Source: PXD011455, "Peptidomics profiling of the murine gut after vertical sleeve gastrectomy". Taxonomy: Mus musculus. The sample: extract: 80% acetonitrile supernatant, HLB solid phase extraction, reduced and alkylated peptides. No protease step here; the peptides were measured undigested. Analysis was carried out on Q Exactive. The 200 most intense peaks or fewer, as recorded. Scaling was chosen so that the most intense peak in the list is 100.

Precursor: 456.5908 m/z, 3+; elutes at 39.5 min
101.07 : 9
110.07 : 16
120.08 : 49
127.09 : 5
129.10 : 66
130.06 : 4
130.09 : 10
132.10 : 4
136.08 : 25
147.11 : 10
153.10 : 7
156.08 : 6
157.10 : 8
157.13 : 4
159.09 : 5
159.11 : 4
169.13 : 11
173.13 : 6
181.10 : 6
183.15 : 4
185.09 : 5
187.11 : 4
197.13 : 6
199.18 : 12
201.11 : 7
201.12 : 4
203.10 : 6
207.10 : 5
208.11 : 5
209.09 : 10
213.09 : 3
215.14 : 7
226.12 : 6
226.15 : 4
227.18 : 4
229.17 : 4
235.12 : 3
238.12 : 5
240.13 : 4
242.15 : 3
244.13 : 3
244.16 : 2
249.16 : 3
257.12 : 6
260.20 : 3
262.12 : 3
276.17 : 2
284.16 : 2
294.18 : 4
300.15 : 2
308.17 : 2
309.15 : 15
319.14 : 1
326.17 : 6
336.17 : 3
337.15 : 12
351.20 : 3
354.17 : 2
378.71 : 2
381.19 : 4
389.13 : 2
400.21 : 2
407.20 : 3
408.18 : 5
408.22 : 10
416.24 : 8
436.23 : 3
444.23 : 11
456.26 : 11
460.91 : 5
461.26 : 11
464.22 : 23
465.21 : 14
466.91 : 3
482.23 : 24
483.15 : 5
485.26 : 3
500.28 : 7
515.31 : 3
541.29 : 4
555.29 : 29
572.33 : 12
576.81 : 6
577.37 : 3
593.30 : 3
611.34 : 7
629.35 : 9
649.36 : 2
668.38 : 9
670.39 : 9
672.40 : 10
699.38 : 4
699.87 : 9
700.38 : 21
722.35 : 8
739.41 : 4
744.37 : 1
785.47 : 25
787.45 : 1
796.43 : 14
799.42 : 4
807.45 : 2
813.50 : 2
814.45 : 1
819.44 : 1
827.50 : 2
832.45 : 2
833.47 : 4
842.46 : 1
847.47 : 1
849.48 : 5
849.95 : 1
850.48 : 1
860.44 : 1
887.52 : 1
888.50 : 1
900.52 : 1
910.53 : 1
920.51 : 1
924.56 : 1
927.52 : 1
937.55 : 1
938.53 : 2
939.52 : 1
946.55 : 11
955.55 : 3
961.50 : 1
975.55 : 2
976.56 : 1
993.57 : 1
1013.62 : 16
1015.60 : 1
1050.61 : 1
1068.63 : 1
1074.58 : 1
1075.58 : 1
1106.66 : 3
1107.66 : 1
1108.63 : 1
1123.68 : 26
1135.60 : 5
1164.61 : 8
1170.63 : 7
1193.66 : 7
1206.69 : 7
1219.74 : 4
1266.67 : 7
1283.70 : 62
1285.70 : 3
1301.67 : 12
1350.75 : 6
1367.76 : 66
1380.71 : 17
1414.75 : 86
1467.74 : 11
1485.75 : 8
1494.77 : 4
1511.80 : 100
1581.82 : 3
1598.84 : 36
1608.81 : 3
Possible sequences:
1) RTWKGAIFGGFK: near certain, 99%
Elemental formula: C66H98N18O14
Theoretical neutral mass: 1366.7510 Da
Intensity explained: 27%
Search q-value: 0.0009
Source protein: Alcohol dehydrogenase 1 (Adh1, P00329)
Protein positions: 313-324
Order taken from the database: R1-W3
Peak identities:
120.08	F immonium
129.10	y1-H2O
130.09	y1-NH3
147.11	y1
159.09	W immonium
276.17	y2-H2O
294.18	y2
351.20	y3
408.22	y4
416.24	a3
444.23	b3
500.28	b9-H2O^2+
555.29	y5
572.33	b4
629.35	b5
668.38	y6
672.40	a6
700.38	b6
739.41	y7
796.43	y8
1074.58	b10
1193.66	y11-H2O
1367.76	p